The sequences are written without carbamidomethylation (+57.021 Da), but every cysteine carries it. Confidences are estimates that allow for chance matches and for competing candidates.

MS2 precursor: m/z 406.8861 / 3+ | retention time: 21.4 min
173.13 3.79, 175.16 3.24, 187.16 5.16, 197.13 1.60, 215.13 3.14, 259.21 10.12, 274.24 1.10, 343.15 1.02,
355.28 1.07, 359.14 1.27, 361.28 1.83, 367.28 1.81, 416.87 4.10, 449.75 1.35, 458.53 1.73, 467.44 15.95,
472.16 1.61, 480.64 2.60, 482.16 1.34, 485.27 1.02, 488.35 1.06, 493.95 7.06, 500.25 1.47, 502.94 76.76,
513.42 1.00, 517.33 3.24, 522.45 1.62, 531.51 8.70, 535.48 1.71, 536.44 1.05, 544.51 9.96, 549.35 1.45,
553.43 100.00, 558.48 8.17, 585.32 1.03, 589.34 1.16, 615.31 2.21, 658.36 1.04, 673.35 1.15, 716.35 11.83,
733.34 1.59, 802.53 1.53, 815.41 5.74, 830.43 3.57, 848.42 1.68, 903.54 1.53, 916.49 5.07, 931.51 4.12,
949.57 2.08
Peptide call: ITATVTDRGER
Estimated probability: 99%
Elemental formula: C49H87N17O19; Theoretical neutral mass: 1217.6364 Da; Precursor mass error: +0.0 ppm; Intensity explained: 79%; Backbone bonds with an ion: 6 of 10; Neutral mass: 1217.636 Da; Stretches of unproven order: V5-D7, R8-E10
Interpreted peaks: y1 = 175.16 | a2 = 187.16 | b2 = 215.13 | y4 2+ = 259.21 | y7 2+ = 416.87 | y8 2+ = 467.44 | y9-H2O 2+ = 493.95 | y9 2+ = 502.94 | y4 = 517.33 | y10-H2O 2+ = 544.51 | y10 2+ = 553.43 | y5-NH3 = 615.31 | y6-NH3 = 716.35 | y7-NH3 = 815.41 | y8-NH3 = 916.49

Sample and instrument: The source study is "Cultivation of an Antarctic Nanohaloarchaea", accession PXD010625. Sample details: run type: fraction series; organism: Candidatus Nanohaloarchaeum antarcticus with Halorubrum lacusprofundi (enrichment co-culture); material: cells (whole cell protein extract); extract: SDS-PAGE gel slice, in-gel trypsin digest; fraction: gel slice 52-95 kDa. Digest: trypsin. The instrument was Orbitrap Fusion Lumos. Fragment m/z values are accurate only to about 0.5.